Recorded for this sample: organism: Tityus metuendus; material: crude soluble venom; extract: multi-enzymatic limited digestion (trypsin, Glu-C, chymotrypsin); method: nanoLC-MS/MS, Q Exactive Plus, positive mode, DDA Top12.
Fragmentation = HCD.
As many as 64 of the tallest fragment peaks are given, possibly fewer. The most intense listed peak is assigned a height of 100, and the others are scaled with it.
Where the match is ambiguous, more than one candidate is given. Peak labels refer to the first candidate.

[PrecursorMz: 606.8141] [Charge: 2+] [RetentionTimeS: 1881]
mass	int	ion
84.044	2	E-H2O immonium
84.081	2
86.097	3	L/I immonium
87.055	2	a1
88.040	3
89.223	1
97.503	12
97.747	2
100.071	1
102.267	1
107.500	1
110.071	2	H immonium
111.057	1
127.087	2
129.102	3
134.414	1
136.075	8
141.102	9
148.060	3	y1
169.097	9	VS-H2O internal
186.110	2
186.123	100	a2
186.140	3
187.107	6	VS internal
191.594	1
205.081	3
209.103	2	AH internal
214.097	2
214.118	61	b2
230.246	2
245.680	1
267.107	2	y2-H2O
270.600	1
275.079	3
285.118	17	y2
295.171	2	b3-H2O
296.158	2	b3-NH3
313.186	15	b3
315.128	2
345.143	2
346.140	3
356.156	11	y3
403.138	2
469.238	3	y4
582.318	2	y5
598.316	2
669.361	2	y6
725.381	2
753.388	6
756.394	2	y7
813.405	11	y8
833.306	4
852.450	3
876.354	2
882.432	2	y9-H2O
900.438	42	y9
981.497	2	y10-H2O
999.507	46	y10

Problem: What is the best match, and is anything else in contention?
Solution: NVVSGSSLLAHE [confident, 99%]

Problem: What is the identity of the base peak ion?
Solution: Assignment for m/z 186.123: a2, i.e. the first 2 residues (NV), charge 1+, minus CO.

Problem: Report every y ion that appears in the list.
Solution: y1, y2, y3, y4, y5, y6, y7, y8, y9 and y10.